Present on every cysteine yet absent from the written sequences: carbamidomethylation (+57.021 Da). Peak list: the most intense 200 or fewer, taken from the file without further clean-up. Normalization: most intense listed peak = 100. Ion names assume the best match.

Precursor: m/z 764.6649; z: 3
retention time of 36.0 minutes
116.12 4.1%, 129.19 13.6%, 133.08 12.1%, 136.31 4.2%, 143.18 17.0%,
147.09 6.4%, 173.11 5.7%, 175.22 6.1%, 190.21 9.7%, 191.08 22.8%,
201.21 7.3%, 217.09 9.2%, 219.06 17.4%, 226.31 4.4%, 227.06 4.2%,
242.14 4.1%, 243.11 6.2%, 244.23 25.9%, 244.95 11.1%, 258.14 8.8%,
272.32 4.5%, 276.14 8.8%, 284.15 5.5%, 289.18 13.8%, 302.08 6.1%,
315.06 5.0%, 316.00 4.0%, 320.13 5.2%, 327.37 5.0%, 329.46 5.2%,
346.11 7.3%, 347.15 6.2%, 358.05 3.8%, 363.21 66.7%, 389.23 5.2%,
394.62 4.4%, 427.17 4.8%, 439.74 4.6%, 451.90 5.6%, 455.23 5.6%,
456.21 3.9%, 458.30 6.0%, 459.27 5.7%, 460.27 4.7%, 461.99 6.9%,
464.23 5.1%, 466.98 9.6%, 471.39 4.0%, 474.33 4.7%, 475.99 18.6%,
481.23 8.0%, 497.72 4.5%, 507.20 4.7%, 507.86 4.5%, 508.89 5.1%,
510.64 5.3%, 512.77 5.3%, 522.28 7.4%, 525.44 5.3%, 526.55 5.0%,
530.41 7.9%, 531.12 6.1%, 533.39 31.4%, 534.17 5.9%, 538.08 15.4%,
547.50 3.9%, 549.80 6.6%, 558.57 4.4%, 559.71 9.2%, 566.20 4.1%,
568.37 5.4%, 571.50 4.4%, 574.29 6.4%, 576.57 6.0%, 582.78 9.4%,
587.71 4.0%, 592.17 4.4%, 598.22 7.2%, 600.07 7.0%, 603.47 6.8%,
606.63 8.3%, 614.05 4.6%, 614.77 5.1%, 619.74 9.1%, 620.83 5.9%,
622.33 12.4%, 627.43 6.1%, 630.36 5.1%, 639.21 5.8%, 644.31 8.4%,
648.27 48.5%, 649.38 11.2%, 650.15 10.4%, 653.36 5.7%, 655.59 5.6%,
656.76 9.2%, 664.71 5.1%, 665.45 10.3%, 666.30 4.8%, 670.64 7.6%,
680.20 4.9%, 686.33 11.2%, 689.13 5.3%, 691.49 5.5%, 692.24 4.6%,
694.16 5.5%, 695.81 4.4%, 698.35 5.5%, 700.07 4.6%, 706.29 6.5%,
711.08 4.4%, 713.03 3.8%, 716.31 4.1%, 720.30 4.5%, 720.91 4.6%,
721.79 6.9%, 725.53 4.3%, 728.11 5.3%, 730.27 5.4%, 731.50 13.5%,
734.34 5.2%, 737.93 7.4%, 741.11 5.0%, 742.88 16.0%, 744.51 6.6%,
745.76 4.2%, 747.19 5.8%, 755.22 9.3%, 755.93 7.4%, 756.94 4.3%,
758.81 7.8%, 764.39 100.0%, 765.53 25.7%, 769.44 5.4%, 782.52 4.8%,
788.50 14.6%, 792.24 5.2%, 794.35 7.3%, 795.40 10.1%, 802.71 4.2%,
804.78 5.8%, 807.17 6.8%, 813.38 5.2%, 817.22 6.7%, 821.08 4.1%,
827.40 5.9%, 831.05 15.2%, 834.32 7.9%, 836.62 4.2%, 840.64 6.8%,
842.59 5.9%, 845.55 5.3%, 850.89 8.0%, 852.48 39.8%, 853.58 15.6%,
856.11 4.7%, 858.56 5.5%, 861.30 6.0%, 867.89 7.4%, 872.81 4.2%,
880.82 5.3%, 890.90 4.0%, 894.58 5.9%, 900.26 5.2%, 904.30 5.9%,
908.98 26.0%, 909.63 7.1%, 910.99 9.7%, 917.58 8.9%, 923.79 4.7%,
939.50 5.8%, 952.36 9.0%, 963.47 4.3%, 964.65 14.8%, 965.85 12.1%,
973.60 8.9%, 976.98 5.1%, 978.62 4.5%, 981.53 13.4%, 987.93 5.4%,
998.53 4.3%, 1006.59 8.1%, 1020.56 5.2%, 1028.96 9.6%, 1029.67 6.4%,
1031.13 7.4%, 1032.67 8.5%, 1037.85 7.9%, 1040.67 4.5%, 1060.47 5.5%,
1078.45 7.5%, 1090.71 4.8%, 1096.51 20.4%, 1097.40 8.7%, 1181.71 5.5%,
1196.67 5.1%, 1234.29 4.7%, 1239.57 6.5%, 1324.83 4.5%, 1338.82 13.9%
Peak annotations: 363.21 = y3, 648.27 = y6, 852.48 = y8, 533.39 = y5, 908.98 = b17^2+ or y17^2+, 191.08 = a2, 1096.51 = y10, 475.99 = b4 or y4, 219.06 = b2, 853.58 = y8 isotope, 981.53 = y9, 649.38 = y6 isotope, 795.40 = y7, 973.60 = y18^2+, 276.14 = y2, 598.22 = y11^2+, 175.22 = y1, 827.40 = y16^2+, 639.21 = b5, 655.59 = y13^2+, 1196.67 = b11, 630.36 = y6-H2O, 720.91 = b13^2+, 963.47 = y9-H2O
Top hit: SMQEYKDTGGVDEGM[Oxidation]DGISTR, probability 99%
Monoisotopic mass: 2290.9682 Da | Mass error: +2.0 ppm | Intensity explained: 24%

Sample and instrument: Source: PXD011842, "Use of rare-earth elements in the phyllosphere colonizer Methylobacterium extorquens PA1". Organism of origin: Methylorubrum extorquens PA1. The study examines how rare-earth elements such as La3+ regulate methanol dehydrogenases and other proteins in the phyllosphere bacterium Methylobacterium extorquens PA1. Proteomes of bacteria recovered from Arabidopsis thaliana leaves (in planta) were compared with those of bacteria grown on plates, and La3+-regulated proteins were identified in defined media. The sample: strain: PA1; material: bacterial cells; setting: in planta (Arabidopsis thaliana phyllosphere). Enzyme used for proteolysis: trypsin. Instrument = Orbitrap Fusion; fragmentation = HCD. Fragments were measured at unit resolution, so match them within 0.5 m/z.